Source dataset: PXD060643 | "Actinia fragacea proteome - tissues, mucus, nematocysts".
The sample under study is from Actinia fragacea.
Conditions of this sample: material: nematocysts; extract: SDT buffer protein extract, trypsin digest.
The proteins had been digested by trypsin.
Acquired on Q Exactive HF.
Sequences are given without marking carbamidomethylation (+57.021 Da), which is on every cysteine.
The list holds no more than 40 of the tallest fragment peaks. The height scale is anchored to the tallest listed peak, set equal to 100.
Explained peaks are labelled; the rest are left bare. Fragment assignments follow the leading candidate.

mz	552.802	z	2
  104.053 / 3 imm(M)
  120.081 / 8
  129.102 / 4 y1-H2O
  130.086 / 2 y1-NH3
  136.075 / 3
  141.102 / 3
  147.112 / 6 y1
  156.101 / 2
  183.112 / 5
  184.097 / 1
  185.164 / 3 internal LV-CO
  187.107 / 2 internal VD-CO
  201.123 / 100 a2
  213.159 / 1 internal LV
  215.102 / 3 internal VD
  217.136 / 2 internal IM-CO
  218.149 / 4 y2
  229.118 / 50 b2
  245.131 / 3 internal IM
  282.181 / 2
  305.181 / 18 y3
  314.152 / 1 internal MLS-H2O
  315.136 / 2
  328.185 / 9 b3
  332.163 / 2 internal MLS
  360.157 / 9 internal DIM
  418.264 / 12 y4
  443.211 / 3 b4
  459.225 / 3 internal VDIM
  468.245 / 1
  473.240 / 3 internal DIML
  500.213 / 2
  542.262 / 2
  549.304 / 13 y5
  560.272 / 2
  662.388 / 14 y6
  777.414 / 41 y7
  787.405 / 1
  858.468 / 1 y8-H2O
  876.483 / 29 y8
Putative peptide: DLVDIMLSAK
How sure: confident
Mods: none
Molecular formula: C48H85N11O16S
Backbone bonds with an ion: 8 of 9
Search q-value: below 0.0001
Precursor neutral mass: 1103.589 Da
Order not shown by the fragments: D1-L2